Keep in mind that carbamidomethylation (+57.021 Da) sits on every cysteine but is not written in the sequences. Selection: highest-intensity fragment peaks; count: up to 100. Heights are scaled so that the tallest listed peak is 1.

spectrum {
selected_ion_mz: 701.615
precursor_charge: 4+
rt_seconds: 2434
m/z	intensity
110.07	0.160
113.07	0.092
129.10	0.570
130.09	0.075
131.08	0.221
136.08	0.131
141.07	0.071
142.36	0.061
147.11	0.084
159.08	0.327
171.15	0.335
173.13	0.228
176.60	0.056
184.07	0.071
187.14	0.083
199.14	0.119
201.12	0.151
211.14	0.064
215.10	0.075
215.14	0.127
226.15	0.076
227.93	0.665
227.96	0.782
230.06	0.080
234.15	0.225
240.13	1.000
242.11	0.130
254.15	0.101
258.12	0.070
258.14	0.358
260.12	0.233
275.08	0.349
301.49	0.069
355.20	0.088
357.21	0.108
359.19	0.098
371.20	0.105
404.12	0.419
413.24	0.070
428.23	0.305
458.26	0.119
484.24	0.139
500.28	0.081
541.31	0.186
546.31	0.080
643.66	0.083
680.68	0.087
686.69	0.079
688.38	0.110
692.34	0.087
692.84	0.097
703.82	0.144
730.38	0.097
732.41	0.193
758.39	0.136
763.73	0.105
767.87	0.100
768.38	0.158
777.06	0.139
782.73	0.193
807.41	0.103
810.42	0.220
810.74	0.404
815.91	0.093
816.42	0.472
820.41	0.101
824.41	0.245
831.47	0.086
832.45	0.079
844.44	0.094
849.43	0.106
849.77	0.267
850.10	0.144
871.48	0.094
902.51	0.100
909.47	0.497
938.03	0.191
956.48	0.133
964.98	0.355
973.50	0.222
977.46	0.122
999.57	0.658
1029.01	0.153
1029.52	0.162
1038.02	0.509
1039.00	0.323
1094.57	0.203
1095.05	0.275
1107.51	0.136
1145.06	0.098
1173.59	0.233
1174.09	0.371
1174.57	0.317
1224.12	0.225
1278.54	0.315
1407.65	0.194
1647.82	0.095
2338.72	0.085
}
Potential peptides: {"GTVVTGTLEQGILKKGDECEFLGHSK": "99%"}
Modifications: only the fixed ones; Chemical formula: C121H199N33O41S; Theoretical neutral mass: 2802.4222 Da; Explained intensity: 54%; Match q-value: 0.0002; Order not fixed by the main ion series: G1-T2, G11-I12, G16-E18, C19-E20
Ions assigned:
ion	m/z
b3-H2O	240.13
y1-H2O	129.10
y18++	1038.02
y16++	909.47
y22+++	816.42
y21++ isotope	1174.09
b3	258.14
y17-NH3++	964.98
internal VV-CO	171.15
b2	159.08
y11	1278.54
y4	428.23
y14++	824.41
y21++	1173.59
internal TGT	260.12
internal TV-CO	173.13
y2	234.15
y22++	1224.12
y17++	973.50
a2	131.08
y19++	1094.57
y21+++	782.73
y5	541.31
immonium H	110.07
y18-H2O++	1029.01
internal TV	201.12
y12++	703.82
internal TGT-H2O	242.11
internal TL	215.14
y8	977.46
internal VV	199.14
b5	458.26
y6	688.38
b4	357.21
y23+++	849.43
y3	371.20
y20+++	763.73
y13++	767.87
y20++	1145.06
internal VTGT	359.19
y14	1647.82
y14-NH3++	815.91
y18+++	692.34
y1	147.11
internal TL-CO	187.14
y1-NH3	130.09
b2-H2O	141.07

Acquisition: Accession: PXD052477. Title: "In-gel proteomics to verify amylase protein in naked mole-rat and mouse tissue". The study's record names Mus musculus and Heterocephalus glaber. Sample conditions: extract: in-gel tryptic digest. enzyme=trypsin. Instrument = Orbitrap Exploris 480; fragmentation = HCD.